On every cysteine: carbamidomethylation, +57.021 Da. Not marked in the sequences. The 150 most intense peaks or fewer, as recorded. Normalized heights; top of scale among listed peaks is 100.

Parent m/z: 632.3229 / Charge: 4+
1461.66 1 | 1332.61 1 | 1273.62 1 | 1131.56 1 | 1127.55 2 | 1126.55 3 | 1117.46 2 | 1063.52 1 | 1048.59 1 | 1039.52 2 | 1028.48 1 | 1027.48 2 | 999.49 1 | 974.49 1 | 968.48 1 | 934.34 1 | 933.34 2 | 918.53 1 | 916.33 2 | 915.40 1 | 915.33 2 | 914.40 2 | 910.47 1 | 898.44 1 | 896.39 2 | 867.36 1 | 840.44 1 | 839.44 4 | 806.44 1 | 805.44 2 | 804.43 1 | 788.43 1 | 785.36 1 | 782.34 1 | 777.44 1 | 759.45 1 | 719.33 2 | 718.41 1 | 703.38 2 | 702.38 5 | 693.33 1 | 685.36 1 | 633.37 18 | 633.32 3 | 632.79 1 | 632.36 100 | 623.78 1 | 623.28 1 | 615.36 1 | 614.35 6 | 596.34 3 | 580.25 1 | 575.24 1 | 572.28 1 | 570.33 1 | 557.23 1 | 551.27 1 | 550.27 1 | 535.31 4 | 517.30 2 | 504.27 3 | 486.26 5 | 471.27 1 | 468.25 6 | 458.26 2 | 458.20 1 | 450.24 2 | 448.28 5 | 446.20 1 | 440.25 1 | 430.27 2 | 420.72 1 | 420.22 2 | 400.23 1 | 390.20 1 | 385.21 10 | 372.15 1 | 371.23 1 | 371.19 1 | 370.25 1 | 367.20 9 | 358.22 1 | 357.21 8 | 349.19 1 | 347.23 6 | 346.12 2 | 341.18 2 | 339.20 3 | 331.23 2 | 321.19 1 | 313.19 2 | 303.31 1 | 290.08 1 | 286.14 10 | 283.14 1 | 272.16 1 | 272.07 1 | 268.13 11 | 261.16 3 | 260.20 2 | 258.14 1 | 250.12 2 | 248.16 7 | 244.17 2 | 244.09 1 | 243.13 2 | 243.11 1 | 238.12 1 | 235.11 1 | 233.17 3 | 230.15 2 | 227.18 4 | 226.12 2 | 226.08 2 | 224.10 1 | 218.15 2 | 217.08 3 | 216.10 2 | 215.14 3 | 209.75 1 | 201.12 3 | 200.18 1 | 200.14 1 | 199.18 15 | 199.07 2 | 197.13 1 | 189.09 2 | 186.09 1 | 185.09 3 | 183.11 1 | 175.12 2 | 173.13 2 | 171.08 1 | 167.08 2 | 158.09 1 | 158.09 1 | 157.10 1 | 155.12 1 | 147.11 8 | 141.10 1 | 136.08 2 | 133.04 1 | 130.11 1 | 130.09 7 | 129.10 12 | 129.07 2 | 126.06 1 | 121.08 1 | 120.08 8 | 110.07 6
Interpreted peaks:
110.07 → Imm-H
120.08 → Imm-F
121.08 → Imm-F 13C
129.10 → y_1-H2O+
130.09 → y_1-NH3+
130.11 → y_1-H2O+ 13C
147.11 → y_1+
199.18 → a_2+
200.18 → a_2+ 13C
227.18 → b_2+
260.20 → y_2+
370.25 → y_3-H2O+
371.19 → int(EQL)
371.23 → y_3-NH3+
420.22 → y_7++
420.72 → y_7++ 13C
446.20 → int(SDSR)
517.30 → y_4+
702.38 → y_6+
703.38 → y_6+ 13C
839.44 → y_7+
840.44 → y_7+ 13C
968.48 → y_8+
1039.52 → y_9+
1126.55 → y_10+
1127.55 → y_10+ 13C
1273.62 → y_11+
Top candidate: LLESDSRPQNLFSAEHGQEQLK (high)
Chemical formula: C108H172N32O38 | Calculated mass: 2525.2510 Da | Precursor mass error: +4.5 ppm | Share of listed intensity explained: 20% | Measured neutral mass: 2525.262 Da
Likely also present: SEELSFVAGAPR [z=2] - y_1+ 175.12, b_2+ 217.08, b_3+ 346.12, y_4+ 400.23, y_5+ 471.27, y_6+ 570.33, y_8+ 804.43

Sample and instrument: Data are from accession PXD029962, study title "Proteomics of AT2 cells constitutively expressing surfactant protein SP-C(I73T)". The sample was sourced from Mus musculus. Recorded for this sample: strain: C57BL/6J; material: isolated lung alveolar type 2 cells; genotype: wild type (WT/CreERT). Protease: trypsin. Peptides were fragmented with HCD and the spectra were recorded on Q Exactive HF.